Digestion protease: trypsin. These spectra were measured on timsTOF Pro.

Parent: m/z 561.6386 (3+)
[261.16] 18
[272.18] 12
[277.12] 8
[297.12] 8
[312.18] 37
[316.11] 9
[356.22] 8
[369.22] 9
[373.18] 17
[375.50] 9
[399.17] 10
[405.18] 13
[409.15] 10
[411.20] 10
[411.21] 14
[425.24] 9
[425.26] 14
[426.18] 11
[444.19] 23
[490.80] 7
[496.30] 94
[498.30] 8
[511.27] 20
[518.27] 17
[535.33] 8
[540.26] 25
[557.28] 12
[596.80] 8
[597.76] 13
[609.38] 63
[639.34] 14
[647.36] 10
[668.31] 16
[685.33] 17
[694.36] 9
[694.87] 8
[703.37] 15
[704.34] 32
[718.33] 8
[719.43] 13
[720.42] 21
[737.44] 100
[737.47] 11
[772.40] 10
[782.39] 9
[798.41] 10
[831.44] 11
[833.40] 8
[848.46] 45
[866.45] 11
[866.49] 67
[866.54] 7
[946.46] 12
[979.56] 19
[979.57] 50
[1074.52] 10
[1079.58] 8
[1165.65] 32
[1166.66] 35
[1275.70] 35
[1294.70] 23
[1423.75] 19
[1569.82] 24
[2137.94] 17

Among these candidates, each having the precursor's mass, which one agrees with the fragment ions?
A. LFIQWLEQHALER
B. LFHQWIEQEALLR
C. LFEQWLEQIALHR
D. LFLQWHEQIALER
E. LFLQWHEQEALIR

Answer: C
The matched b and y ions number 2 for A, 2 for B, 16 for C, 2 for D and 2 for E.

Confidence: near certain
Fragment ions:
b2: 261.16
int FE: 277.12
y2: 312.18
y6²⁺: 369.22
y7-NH3²⁺: 425.24
y3: 425.26
y4: 496.30
b4: 518.27
int EQWL: 557.28
y5: 609.38
y10²⁺: 647.36
y11-NH3²⁺: 703.37
b5: 704.34
y6-NH3: 720.42
y6: 737.44
y7: 866.49
b7: 946.46
y8: 979.57
b8: 1074.52
y9: 1165.65
y9+i: 1166.66
y10-H2O: 1275.70
y12: 1569.82